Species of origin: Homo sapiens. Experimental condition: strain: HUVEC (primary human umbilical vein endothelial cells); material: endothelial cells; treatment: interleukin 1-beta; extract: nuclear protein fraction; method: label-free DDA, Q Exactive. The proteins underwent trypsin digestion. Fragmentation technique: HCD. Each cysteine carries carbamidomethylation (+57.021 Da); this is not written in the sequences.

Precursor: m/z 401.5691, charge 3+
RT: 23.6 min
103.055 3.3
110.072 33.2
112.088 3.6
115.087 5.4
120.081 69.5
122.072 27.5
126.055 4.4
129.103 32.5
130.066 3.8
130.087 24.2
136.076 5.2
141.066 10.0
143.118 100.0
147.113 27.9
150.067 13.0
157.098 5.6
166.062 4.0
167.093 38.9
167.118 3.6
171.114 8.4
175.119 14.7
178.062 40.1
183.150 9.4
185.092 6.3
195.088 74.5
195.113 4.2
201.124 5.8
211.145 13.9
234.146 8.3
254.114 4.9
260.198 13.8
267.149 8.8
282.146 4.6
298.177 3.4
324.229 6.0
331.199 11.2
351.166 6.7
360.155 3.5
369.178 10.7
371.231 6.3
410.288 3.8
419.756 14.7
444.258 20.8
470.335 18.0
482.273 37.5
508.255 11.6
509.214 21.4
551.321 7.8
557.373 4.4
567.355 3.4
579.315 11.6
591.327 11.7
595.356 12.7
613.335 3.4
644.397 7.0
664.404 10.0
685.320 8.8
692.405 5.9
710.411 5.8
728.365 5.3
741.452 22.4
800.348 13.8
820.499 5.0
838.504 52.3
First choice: GLGHPPSSPLLK
Estimated probability: 99%
Calculated monoisotopic mass: 1201.6819 Da | Error: +3.0 ppm | Matched intensity: 41% | Bonds covered: 8 of 11 | Protein match: Protein Wiz (WIZ, O95785) | Organism: Homo sapiens | Observed mass: 1201.685 Da
Peak assignments: 147.113 is y1, 260.198 is y2, 470.335 is y4, 557.373 is y5, 644.397 is y6, 741.452 is y7, 371.231 is y7(2+), 838.504 is y8, 419.756 is y8(2+), 171.114 is b2, 129.103 is y1-18, 130.087 is y1-17, 820.499 is y8-18, 143.118 is a2, 282.146 is internal PPS, 298.177 is internal SPL, 324.229 is internal PLL, 369.178 is internal PPSS, 579.315 is internal PPSSPL, 110.072 is immonium H